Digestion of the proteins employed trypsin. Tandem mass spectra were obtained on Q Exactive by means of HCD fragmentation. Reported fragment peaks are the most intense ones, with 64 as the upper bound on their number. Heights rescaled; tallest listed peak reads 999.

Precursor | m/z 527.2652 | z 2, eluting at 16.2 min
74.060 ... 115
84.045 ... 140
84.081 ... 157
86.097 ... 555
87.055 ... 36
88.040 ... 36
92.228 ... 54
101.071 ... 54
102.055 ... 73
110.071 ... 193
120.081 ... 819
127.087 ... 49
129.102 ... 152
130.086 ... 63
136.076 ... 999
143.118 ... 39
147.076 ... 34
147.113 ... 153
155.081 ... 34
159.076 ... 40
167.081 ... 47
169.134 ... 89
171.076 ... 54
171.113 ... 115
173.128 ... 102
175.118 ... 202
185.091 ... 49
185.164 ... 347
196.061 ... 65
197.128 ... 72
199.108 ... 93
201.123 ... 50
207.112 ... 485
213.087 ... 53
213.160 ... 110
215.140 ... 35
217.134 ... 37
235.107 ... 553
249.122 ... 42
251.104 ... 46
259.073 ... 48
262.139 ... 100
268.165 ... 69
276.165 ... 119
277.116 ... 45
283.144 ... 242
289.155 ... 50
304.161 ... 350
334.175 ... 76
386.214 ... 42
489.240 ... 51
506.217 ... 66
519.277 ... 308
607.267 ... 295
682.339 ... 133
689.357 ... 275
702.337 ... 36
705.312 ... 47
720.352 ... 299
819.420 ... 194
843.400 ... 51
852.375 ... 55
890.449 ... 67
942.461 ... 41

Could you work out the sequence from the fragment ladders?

The neutral mass of the precursor (m/z 527.2652, 2+) is 1052.516 Da.

y ladder from the C-terminus, baseline water + proton = 19.018:
y1 175.118: +156.100 = R
y2 304.161: +129.043 = E
y4 506.217: +202.056 = tentatively D + S, order unknown
y5 607.267: +101.050 = T
y6 720.352: +113.085 = L/I
y7 819.420: +99.068 = V
y8 890.449: +71.029 = A
From: last y ion; to: whole peptide (MH+); difference: 163.07 = Y

For the b series, read from the N-terminus and start from a proton (1.007):
b2 235.107: +234.100 = tentatively A + Y, or F + S, or H + P, order unknown
b3 334.175: +99.068 = V

That gives YAVLT[202.056 Da]ER; these steps do not settle the rest. Any L could be I.

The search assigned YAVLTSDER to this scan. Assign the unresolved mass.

Gap 202.056 -> SD (202.059)
Total: 1052.514 Da calculated, 1052.516 Da from the precursor.

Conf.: 99%
Annotation: {"74.06": "immonium T", "84.05": "immonium E-H2O", "86.10": "immonium L/I", "88.04": "immonium D", "102.06": "immonium E", "136.08": "immonium Y", "143.12": "internal AV-CO", "171.11": "internal AV", "175.12": "y1", "185.16": "internal VL-CO", "197.13": "internal LT-H2O", "207.11": "a2", "213.16": "internal VL", "215.14": "internal LT", "235.11": "b2", "304.16": "y2", "334.18": "b3", "506.22": "y4", "607.27": "y5", "702.34": "y6-H2O", "720.35": "y6", "819.42": "y7", "890.45": "y8"}